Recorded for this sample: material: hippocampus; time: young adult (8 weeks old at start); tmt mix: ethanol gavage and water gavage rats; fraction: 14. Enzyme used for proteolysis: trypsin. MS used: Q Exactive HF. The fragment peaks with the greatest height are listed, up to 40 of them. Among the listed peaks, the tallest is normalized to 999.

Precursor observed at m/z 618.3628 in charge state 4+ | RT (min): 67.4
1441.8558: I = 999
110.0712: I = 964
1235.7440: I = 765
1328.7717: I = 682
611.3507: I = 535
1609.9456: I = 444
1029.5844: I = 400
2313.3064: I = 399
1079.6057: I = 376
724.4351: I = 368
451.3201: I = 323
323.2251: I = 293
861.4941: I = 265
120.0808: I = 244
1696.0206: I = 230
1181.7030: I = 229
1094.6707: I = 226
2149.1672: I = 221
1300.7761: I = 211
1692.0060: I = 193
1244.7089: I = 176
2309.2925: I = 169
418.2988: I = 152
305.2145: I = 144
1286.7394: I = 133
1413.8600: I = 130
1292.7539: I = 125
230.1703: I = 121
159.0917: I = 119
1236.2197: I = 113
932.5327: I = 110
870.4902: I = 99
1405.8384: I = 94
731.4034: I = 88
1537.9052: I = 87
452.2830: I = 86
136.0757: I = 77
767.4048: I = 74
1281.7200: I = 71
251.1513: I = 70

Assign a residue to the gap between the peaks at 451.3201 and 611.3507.
The match is cysteine (C) with carbamidomethylation: gap 160.0306, residue mass 160.0306.

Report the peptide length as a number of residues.
The peptide is 13 residues long.

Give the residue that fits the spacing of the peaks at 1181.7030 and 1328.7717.
The gap is 147.0687, which matches phenylalanine (F), residue mass 147.0684.

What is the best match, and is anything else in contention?
[TMTpro]-EK[TMTpro]LDSFLPAHLC[Carbamidomethyl]K[TMTpro] [high]

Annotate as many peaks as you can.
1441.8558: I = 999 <b7+>
110.0712: I = 964 <imm. H>
1235.7440: I = 765 <none>
1328.7717: I = 682 <b6+>
611.3507: I = 535 <y2+>
1609.9456: I = 444 <b9+>
1029.5844: I = 400 <y6+>
2313.3064: I = 399 <none>
1079.6057: I = 376 <none>
724.4351: I = 368 <y3+>
451.3201: I = 323 <y1+>
323.2251: I = 293 <none>
861.4941: I = 265 <y4+>
120.0808: I = 244 <imm. F>
1696.0206: I = 230 <none>
1181.7030: I = 229 <b5+>
1094.6707: I = 226 <b4+>
2149.1672: I = 221 <none>
1300.7761: I = 211 <a6+>
1692.0060: I = 193 <none>
1244.7089: I = 176 <none>
2309.2925: I = 169 <none>
418.2988: I = 152 <none>
305.2145: I = 144 <whole tag>
1286.7394: I = 133 <none>
1413.8600: I = 130 <a7+>
1292.7539: I = 125 <none>
230.1703: I = 121 <none>
159.0917: I = 119 <none>
1236.2197: I = 113 <none>
932.5327: I = 110 <y5+>
870.4902: I = 99 <none>
1405.8384: I = 94 <none>
731.4034: I = 88 <none>
1537.9052: I = 87 <none>
452.2830: I = 86 <none>
136.0757: I = 77 <none>
767.4048: I = 74 <none>
1281.7200: I = 71 <none>
251.1513: I = 70 <int HL>

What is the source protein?
FERM domain-containing protein 8 (Frmd8, Q5U2R3), residues 195 to 207.

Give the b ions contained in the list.
b4, b5, b6, b7 and b9.